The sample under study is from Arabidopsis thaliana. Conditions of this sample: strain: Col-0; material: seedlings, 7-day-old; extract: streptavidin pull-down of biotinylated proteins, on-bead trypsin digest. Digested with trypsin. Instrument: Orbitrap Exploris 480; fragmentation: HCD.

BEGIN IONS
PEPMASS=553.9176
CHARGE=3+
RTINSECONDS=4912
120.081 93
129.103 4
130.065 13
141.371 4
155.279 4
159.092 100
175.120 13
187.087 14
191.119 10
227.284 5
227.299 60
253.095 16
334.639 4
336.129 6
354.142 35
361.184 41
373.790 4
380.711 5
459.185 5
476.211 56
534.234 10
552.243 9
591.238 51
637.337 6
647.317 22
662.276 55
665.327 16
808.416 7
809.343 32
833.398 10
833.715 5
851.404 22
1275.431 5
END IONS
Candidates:
1. DHTPTLWFADN[+0.9840]GER, 0.99
Modifications: deamidation on N11
Elemental formula: C73H102N20O25
Monoisotopic mass: 1658.7325 Da
Explained intensity: 80%
Bonds covered: 10 of 13
Residues the ladder does not order: D1-H2, P4-T5, G12-E13
Peak annotations:
159.092  W immonium
120.081  F immonium
476.211  y4
662.276  y6
591.238  y5
361.184  y3
354.142  b3
809.343  y7
647.317  b6-18
851.404  b7
253.095  b2
665.327  b6
175.120  y1
534.234  b5-18
833.398  b7-18
552.243  b5
336.129  b3-18
637.337  a6
459.185  y4-17